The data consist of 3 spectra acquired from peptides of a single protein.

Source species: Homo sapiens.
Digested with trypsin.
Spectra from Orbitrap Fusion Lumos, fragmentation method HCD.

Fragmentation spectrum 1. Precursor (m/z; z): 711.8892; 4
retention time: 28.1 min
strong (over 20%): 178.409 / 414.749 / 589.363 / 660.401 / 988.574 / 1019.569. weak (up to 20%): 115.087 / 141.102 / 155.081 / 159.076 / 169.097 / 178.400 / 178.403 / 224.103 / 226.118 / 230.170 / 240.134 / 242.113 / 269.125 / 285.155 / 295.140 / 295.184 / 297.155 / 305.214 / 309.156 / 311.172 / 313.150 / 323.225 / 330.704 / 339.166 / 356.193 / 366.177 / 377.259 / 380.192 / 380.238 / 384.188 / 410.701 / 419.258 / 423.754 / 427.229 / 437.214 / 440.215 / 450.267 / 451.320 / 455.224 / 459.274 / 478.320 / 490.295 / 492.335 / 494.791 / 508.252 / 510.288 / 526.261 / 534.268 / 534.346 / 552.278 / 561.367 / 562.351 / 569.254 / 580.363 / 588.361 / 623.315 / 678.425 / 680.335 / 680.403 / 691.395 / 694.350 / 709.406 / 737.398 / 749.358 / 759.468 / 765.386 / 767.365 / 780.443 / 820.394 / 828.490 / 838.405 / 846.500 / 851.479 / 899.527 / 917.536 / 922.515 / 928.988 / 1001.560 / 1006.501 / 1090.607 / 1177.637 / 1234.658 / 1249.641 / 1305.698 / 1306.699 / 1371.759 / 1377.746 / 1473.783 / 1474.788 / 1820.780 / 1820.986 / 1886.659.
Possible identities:
1. (+304.21)-GGAVAVSAAPGSAAPAAGSAPAAAEEK(+304.21): 99%
Interpreted peaks: int. PGS-18 (224.103) | int. APG (226.118) | int. AAP (240.134) | int. PGS (242.113) | int. AAPG (297.155) | intact tag (305.214) | int. AAPA (311.172) | int. APGS (313.150) | int. PGSAA (384.188) | b2 (419.258) | int. PAAAE (440.215) | y1 (451.320) | int. PAAGSA (455.224) | b3 (490.295) | y7^2+ (510.288) | a4 (561.367) | y2-18 (562.351) | int. PAAAEE (569.254) | y2 (580.363) | b4 (589.363) | b5 (660.401) | y3-18 (691.395) | y3 (709.406) | y13^2+ (737.398) | b6 (759.468) | y4 (780.443) | b7-18 (828.490) | b7 (846.500) | y5 (851.479) | b8-18 (899.527) | b8 (917.536) | y6 (922.515) | y18^2+ (928.988) | b9 (988.574) | y7-18 (1001.560) | y7 (1019.569) | y8 (1090.607) | y9 (1177.637) | y10 (1234.658) | y11 (1305.698) | y11 isotope (1306.699) | b14 (1371.759) | y13 (1473.783) | y13 isotope (1474.788)

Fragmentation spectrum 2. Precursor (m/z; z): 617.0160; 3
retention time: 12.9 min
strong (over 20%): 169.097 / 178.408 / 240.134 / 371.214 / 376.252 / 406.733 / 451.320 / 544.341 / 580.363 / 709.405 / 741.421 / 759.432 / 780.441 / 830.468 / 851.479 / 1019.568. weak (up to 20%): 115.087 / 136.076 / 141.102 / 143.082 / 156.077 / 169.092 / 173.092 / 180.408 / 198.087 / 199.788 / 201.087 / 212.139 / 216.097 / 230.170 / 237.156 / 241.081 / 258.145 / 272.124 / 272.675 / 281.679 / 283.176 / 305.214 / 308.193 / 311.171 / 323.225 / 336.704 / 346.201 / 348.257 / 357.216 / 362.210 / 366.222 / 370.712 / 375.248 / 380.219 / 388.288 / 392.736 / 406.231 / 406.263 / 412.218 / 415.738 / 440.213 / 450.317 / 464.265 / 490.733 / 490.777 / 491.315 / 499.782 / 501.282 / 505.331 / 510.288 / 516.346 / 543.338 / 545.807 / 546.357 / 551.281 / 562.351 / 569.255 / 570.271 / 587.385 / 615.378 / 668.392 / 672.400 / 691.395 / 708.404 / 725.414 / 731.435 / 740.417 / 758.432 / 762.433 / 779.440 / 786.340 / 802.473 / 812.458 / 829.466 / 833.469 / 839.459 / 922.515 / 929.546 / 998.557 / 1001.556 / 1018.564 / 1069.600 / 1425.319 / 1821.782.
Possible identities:
1. (+304.21)-APAAGSAPAAAEEK(+304.21): 99%
Interpreted peaks: int. AA-28 (115.087) | int. PA-28 (141.102) | int. AA (143.082) | int. PA (169.097) | int. AE-28 (173.092) | int. AGS-18 (198.087) | int. AE (201.087) | int. AGS (216.097) | int. PAA (240.134) | int. AAE (272.124) | y2-18^2+ (281.679) | intact tag (305.214) | int. APAA (311.171) | y3-18^2+ (346.201) | a1 (348.257) | b1 (376.252) | int. PAAAE (440.213) | y1 (451.320) | y7-18^2+ (501.282) | y7^2+ (510.288) | a3 (516.346) | b3 (544.341) | y8^2+ (545.807) | y2-18 (562.351) | int. PAAAEE (569.255) | y2 (580.363) | a4 (587.385) | b4 (615.378) | b5 (672.400) | y3-18 (691.395) | y3 (709.405) | a6 (731.435) | b6-18 (741.421) | b6 (759.432) | y4-18 (762.433) | y4 (780.441) | a7 (802.473) | b7-18 (812.458) | b7 (830.468) | y5-18 (833.469) | y5 (851.479) | y6 (922.515) | b9 (998.557) | y7-18 (1001.556) | y7 (1019.568) | b10 (1069.600)

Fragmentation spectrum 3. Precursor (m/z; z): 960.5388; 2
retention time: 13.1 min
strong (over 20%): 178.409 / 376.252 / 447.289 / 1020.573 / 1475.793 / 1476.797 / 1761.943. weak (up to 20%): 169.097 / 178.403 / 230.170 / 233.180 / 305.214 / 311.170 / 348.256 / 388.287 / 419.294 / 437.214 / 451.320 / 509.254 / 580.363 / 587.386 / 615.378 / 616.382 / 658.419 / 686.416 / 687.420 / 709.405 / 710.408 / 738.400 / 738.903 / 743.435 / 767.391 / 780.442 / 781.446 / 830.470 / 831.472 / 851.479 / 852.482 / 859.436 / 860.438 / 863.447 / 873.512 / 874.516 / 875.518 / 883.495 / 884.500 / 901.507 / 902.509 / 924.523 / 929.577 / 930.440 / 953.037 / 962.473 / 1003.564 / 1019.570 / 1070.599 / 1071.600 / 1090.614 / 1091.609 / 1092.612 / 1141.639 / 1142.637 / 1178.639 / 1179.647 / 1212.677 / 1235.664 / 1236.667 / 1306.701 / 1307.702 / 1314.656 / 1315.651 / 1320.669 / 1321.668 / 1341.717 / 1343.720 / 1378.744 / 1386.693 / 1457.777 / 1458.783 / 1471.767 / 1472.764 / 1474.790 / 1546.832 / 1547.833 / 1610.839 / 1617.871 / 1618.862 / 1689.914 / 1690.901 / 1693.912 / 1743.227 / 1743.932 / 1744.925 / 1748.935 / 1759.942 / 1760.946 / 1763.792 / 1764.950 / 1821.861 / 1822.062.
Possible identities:
1. (+304.21)-AAPAAGSAPAAAEEK(+304.21): 99%
Interpreted peaks: intact tag (305.214) | int. APAA (311.170) | a1 (348.256) | b1 (376.252) | a2 (419.294) | b2 (447.289) | y1 (451.320) | y2 (580.363) | a4 (587.386) | b4 (615.378) | a5 (658.419) | b5 (686.416) | y3 (709.405) | b6 (743.435) | y4 (780.442) | b7 (830.470) | y5 (851.479) | a8 (873.512) | a8 isotope (874.516) | b8-18 (883.495) | b8 (901.507) | y7 (1019.570) | y8 (1090.614)

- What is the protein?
  Large ribosomal subunit protein P2 (RPLP2, P05387).

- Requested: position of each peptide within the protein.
  GGAVAVSAAPGSAAPAAGSAPAAAEEK (68-94), AAPAAGSAPAAAEEK (80-94), APAAGSAPAAAEEK (81-94).

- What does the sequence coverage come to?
  27 of 115 residues, which is 23%.